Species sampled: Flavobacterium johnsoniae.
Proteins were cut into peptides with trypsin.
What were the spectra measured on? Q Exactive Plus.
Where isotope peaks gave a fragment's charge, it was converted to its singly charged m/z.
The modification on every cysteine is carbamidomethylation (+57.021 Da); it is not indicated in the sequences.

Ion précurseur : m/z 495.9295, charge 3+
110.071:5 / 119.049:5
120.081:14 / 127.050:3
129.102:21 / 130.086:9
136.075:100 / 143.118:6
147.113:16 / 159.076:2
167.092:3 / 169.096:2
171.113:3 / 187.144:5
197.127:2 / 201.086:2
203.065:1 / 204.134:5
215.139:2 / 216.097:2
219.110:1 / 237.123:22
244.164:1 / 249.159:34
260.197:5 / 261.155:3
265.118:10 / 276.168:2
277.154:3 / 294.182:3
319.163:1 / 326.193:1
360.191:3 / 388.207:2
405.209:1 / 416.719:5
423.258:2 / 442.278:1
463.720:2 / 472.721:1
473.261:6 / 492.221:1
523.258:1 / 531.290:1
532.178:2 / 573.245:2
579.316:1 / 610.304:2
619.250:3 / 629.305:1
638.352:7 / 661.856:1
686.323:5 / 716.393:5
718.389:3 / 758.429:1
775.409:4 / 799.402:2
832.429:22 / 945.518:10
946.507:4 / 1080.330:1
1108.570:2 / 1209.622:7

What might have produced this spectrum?
YLTYLGHSQYLK, probability 99%

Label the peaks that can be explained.
110.071  imm H
129.102  y1-H2O
130.086  y1-NH3
136.075  imm Y
143.118  int LG-CO
147.113  y1
171.113  int LG
187.144  int LT-CO
197.127  int LT-H2O
215.139  int LT
216.097  int SQ
237.123  int TY-CO
249.159  a2
260.197  y2
265.118  int TY
276.168  y4++
277.154  b2
360.191  b3-H2O
388.207  y6++
416.719  y7++
423.258  y3
473.261  y8++
523.258  b4-H2O
638.352  y5
661.856  y11++
775.409  y6
832.429  y7
945.518  y8
1108.570  y9
1209.622  y10

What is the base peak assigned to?
Assignment for m/z 136.075: imm Y, i.e. the immonium ion of tyrosine.

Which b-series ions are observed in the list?
b2.

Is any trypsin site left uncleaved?
No site was missed.